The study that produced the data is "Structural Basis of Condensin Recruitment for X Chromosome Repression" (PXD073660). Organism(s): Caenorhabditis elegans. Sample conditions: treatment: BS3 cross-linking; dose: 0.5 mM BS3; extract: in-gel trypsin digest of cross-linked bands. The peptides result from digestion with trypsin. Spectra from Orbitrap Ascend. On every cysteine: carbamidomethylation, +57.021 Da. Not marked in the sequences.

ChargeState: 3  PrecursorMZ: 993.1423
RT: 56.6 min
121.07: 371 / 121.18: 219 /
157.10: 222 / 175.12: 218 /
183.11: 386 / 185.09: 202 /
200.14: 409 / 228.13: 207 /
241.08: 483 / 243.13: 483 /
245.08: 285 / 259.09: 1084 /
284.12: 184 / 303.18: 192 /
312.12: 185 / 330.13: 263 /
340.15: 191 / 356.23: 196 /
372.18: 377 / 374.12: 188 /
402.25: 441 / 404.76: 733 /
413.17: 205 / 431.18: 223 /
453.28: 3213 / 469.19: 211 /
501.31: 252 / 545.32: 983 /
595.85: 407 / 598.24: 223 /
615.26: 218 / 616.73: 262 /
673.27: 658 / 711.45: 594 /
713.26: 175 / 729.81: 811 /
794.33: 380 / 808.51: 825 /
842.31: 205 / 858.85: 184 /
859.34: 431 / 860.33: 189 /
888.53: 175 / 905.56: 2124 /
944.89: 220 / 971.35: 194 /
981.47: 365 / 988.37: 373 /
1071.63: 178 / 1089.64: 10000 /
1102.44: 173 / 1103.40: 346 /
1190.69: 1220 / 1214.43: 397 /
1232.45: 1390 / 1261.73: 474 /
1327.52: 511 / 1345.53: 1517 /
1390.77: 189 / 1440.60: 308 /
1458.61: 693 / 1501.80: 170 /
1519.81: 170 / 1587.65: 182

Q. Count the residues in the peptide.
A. The peptide is 26 residues long.

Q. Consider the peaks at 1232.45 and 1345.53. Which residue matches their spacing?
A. The step is 113.08; leucine or isoleucine (L/I) has residue mass 113.08 and matches it.

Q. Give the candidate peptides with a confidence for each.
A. QVEEEDEEDELIEEATPSPPPIVVQR (prob. 0.99)

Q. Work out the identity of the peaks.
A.
y1	175.12
y2	303.18
y3	402.25
y4	501.31
y6	711.45
y6++	356.23
y7	808.51
y7++	404.76
y8	905.56
y8++	453.28
y10	1089.64
y10++	545.32
y11	1190.69
y11++	595.85
y12	1261.73
y13	1390.77
y14	1519.81
b2	228.13
b5	615.26
b8	988.37
b9	1103.40
b10	1232.45
b11	1345.53
b12	1458.61
b13	1587.65
y8-NH3	888.53
y10-H2O	1071.63
y14-H2O	1501.80
b3-NH3	340.15
b4-NH3	469.19
b5-NH3	598.24
b6-NH3	713.26
b7-NH3	842.31
b8-NH3	971.35
b10-H2O	1214.43
b11-H2O	1327.52
b12-H2O	1440.60
a2	200.14
int. PS-CO	157.10
int. PS	185.09
int. EE-H2O	241.08
int. EL	243.13
int. ED	245.08
int. EE	259.09
int. EEA-H2O	312.12
int. EEA	330.13
int. IEE	372.18
int. EED	374.12
int. EEAT	431.18

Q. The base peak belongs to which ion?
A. m/z 1089.64, ion y10, the last 10 residues (PSPPPIVVQR), charge 1+.